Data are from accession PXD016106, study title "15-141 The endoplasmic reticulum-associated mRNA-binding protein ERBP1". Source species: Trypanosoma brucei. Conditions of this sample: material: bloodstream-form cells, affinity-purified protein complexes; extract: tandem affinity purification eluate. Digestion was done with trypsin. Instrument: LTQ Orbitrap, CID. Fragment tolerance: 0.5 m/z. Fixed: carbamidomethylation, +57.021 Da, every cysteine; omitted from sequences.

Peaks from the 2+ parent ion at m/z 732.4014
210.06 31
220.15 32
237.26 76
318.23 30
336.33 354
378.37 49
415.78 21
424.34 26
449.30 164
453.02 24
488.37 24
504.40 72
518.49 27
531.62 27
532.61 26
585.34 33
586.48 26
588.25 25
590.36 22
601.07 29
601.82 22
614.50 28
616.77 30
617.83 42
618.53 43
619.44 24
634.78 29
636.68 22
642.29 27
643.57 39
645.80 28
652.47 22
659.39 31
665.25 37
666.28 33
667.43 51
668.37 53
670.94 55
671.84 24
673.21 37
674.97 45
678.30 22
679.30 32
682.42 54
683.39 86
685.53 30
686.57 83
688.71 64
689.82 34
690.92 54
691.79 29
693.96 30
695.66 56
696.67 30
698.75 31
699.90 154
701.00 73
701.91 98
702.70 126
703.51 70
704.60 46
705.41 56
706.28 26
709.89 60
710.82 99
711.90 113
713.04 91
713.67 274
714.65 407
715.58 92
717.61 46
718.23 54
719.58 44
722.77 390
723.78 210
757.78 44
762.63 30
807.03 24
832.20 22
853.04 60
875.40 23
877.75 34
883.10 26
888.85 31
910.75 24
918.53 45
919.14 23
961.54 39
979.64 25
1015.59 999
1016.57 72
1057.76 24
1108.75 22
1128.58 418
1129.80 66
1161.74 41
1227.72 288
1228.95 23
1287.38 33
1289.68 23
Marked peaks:
y9	1015.59
y10	1128.58
b3	336.33
y11	1227.72
b4	449.30
y6	702.70
b2	237.26
y9 isotope	1016.57
y6 isotope	703.51
y8	918.53
b11	1161.74
b3-18	318.23
a5	518.49
b12	1289.68
Top candidate: VHVLPSEGQTIQR - 99%
PTMs: none
Monoisotopic mass: 1462.7892 Da
Share of listed intensity explained: 37%
Bond coverage: 7 of 12
Protein: ATP-dependent DEAD/H RNA helicase, putative (Tb03.48O8.220, Q582X2)
Protein positions: 1218-1230
Observed mass: 1462.788 Da
Stretches of unproven order: V1-H2, S6-E7, G8-I11